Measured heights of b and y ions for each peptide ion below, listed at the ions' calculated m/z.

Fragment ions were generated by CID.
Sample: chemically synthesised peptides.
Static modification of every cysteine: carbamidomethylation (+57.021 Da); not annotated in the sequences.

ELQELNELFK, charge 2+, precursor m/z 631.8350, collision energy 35
243.134 (4) (b2)
294.181 (29) (y2)
371.193 (9) (b3)
382.221 (1) (y6^2)
407.265 (14) (y3)
446.742 (1) (y7^2)
500.235 (4) (b4)
510.772 (50) (y8^2)
536.308 (37) (y4)
567.314 (7) (y9^2)
613.319 (19) (b5)
650.351 (100) (y5)
727.362 (4) (b6)
763.435 (60) (y6)
856.405 (3) (b7)
892.477 (70) (y7)
969.489 (9) (b8)
1020.536 (19) (y8)
1116.557 (9) (b9)
1133.620 (1) (y9)

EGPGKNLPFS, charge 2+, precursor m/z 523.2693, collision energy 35
187.071 (1) (b2)
235.124 (1) (b5^2)
253.118 (4) (y2)
284.124 (1) (b3)
341.146 (1) (b4)
350.171 (100) (y3)
353.200 (1) (y6^2)
381.711 (1) (y7^2)
397.214 (7) (b8^2)
430.237 (76) (y8^2)
458.748 (4) (y9^2)
463.255 (5) (y4)
469.241 (1) (b5)
470.748 (28) (b9^2)
577.298 (4) (y5)
583.283 (1) (b6)
696.367 (28) (b7)
705.393 (7) (y6)
762.414 (2) (y7)
793.420 (1) (b8)
859.467 (1) (y8)
916.489 (1) (y9)
940.489 (2) (b9)

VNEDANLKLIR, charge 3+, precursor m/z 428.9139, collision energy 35
175.119 (1) (y1)
201.147 (12) (y3^2)
214.119 (15) (b2)
265.195 (1) (y4^2)
288.203 (1) (y2)
321.737 (1) (y5^2)
343.161 (4) (b3)
378.758 (2) (y6^2)
401.287 (3) (y3)
414.277 (30) (y7^2)
458.188 (2) (b4)
471.790 (28) (y8^2)
529.225 (43) (b5)
529.382 (43) (y4)
536.311 (100) (y9^2)
593.333 (72) (y10^2)
642.466 (1) (y5)
643.268 (1) (b6)
756.352 (1) (b7)
756.509 (1) (y6)
827.546 (1) (y7)
942.573 (1) (y8)

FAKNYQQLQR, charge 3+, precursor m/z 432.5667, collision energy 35
152.092 (1) (y2^2)
174.108 (1) (b3^2)
175.119 (9) (y1)
208.634 (3) (y3^2)
219.113 (24) (b2)
231.129 (1) (b4^2)
272.664 (14) (y4^2)
303.178 (34) (y2)
312.661 (4) (b5^2)
336.693 (7) (y5^2)
347.208 (3) (b3)
376.690 (66) (b6^2)
416.262 (78) (y3)
418.225 (17) (y6^2)
440.719 (16) (b7^2)
461.251 (5) (b4)
475.246 (10) (y7^2)
497.261 (12) (b8^2)
539.294 (86) (y8^2)
544.320 (100) (y4)
561.291 (5) (b9^2)
574.812 (85) (y9^2)
624.314 (9) (b5)
672.379 (3) (y5)
752.373 (9) (b6)
880.431 (4) (b7)
949.485 (1) (y7)
993.515 (1) (b8)

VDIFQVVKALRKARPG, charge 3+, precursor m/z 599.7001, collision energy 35
173.092 (2) (y2)
215.103 (4) (b2)
328.187 (5) (b3)
329.193 (2) (y3)
399.259 (5) (y7^2)
400.230 (2) (y4)
434.777 (13) (y8^2)
465.276 (3) (b8^2)
475.255 (3) (b4)
498.825 (11) (y9^2)
528.325 (96) (y5)
548.359 (37) (y10^2)
557.337 (5) (b10^2)
603.314 (1) (b5)
635.388 (2) (b11^2)
661.923 (37) (y12^2)
684.426 (2) (y6)
699.435 (2) (b12^2)
702.382 (4) (b6)
735.457 (100) (y13^2)
791.999 (45) (y14^2)
797.510 (2) (y7)
801.451 (4) (b7)
813.004 (9) (b14^2)
849.512 (22) (y15^2)
861.531 (1) (b15^2)
868.548 (1) (y8)
929.545 (1) (b8)
996.643 (1) (y9)
1000.583 (1) (b9)
1113.667 (1) (b10)

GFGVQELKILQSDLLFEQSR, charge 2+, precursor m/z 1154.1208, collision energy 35
361.187 (1) (b4)
390.210 (5) (y3)
489.246 (1) (b5)
519.252 (8) (y4)
543.321 (1) (b10^2)
607.351 (1) (b11^2)
611.807 (1) (y10^2)
618.288 (3) (b6)
666.321 (18) (y5)
668.349 (2) (y11^2)
708.380 (1) (b13^2)
731.372 (11) (b7)
779.405 (13) (y6)
788.938 (1) (y13^2)
821.464 (1) (b15^2)
845.480 (4) (y14^2)
859.467 (6) (b8)
892.489 (52) (y7)
910.002 (2) (y15^2)
972.551 (39) (b9)
1007.516 (15) (y8)
1052.076 (5) (y18^2)
1085.635 (24) (b10)
1094.548 (41) (y9)
1125.610 (1) (y19^2)
1213.694 (13) (b11)
1222.606 (46) (y10)
1300.726 (7) (b12)
1335.690 (100) (y11)
1415.753 (17) (b13)
1448.774 (70) (y12)
1528.837 (5) (b14)
1576.869 (33) (y13)
1641.921 (8) (b15)
1689.953 (13) (y14)
1788.990 (4) (b16)
1818.996 (5) (y15)
1918.032 (3) (b17)
1947.055 (2) (y16)

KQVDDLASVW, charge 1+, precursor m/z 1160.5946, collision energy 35
356.229 (1) (b3)
391.198 (1) (y3)
462.235 (1) (y4)
471.256 (3) (b4)
575.319 (1) (y5)
586.283 (7) (b5)
690.346 (1) (y6)
699.367 (8) (b6)
770.404 (17) (b7)
805.373 (1) (y7)
857.436 (12) (b8)
904.441 (1) (y8)
956.505 (100) (b9)
1032.500 (1) (y9)

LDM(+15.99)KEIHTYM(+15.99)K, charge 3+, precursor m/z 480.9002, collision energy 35
147.113 (1) (y1)
229.109 (7) (y3^2)
229.118 (7) (b2)
279.633 (1) (y4^2)
294.148 (1) (y2)
317.149 (1) (b5^2)
348.163 (7) (y5^2)
373.691 (1) (b6^2)
376.154 (2) (b3)
404.705 (100) (y6^2)
442.221 (12) (b7^2)
457.212 (4) (y3)
469.226 (10) (y7^2)
492.745 (1) (b8^2)
504.249 (4) (b4)
533.273 (8) (y8^2)
558.259 (15) (y4)
574.276 (1) (b9^2)
606.791 (30) (y9^2)
633.291 (21) (b5)
647.794 (10) (b10^2)
664.305 (26) (y10^2)
695.318 (3) (y5)
746.375 (2) (b6)
808.402 (1) (y6)
883.434 (1) (b7)
937.445 (1) (y7)
1147.545 (1) (b9)

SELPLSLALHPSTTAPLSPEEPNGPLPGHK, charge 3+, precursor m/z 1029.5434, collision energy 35
324.695 (1) (y6^2)
330.166 (2) (b3)
341.193 (1) (y3)
353.206 (1) (y7^2)
410.227 (1) (y8^2)
427.219 (2) (b4)
438.246 (21) (y4)
458.754 (4) (y9^2)
523.275 (2) (y10^2)
531.303 (1) (b10^2)
540.303 (2) (b5)
551.330 (1) (y5)
587.796 (1) (y11^2)
623.346 (1) (b12^2)
627.335 (11) (b6)
636.323 (55) (y12^2)
648.383 (4) (y6)
705.404 (10) (y7)
724.393 (2) (b14^2)
736.381 (1) (y14^2)
740.419 (4) (b7)
759.912 (3) (b15^2)
784.907 (73) (y15^2)
808.438 (4) (b16^2)
811.456 (10) (b8)
819.447 (4) (y8)
820.426 (11) (y16^2)
864.980 (5) (b17^2)
870.949 (2) (y17^2)
916.500 (75) (y9)
921.473 (8) (y18^2)
924.540 (10) (b9)
957.023 (2) (b19^2)
964.989 (4) (y19^2)
1013.516 (38) (y20^2)
1045.542 (11) (y10)
1061.599 (33) (b10)
1134.592 (1) (b22^2)
1158.652 (1) (b11)
1174.585 (75) (y11)
1191.613 (4) (b23^2)
1245.684 (1) (b12)
1268.650 (1) (b25^2)
1271.638 (100) (y12)
1346.731 (2) (b13)
1358.670 (26) (y13)
1402.229 (1) (b28^2)
1447.779 (5) (b14)
1471.754 (7) (y14)
1518.816 (52) (b15)
1568.807 (25) (y15)
1639.844 (2) (y16)
1728.953 (12) (b17)
1740.891 (1) (y17)
1815.985 (18) (b18)
1841.939 (3) (y18)
1928.971 (1) (y19)

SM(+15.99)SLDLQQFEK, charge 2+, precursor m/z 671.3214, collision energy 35
235.075 (18) (b2)
276.155 (5) (y2)
322.107 (9) (b3)
340.174 (1) (y5^2)
423.224 (27) (y3)
435.191 (7) (b4)
454.230 (1) (y7^2)
550.218 (18) (b5)
551.282 (37) (y4)
554.288 (2) (y9^2)
663.302 (15) (b6)
679.341 (20) (y5)
791.360 (16) (b7)
792.425 (37) (y6)
907.452 (74) (y7)
919.419 (13) (b8)
1020.536 (22) (y8)
1066.487 (8) (b9)
1107.568 (100) (y9)
1195.530 (18) (b10)

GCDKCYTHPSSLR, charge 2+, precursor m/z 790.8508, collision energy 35
288.203 (1) (y2)
333.086 (2) (b3)
348.693 (1) (y6^2)
375.235 (2) (y3)
399.217 (1) (y7^2)
443.165 (1) (b7^2)
461.181 (3) (b4)
462.267 (5) (y4)
511.695 (1) (b8^2)
559.320 (100) (y5)
560.221 (33) (b9^2)
621.212 (10) (b5)
624.811 (42) (y10^2)
647.253 (1) (b11^2)
682.325 (12) (y11^2)
696.379 (34) (y6)
703.795 (1) (b12^2)
762.340 (3) (y12^2)
784.275 (5) (b6)
797.426 (13) (y7)
885.323 (9) (b7)
960.490 (30) (y8)
1022.382 (55) (b8)
1119.435 (2) (b9)
1120.520 (33) (y9)
1206.467 (2) (b10)
1248.615 (2) (y10)
1293.499 (1) (b11)
1363.642 (2) (y11)
1406.583 (4) (b12)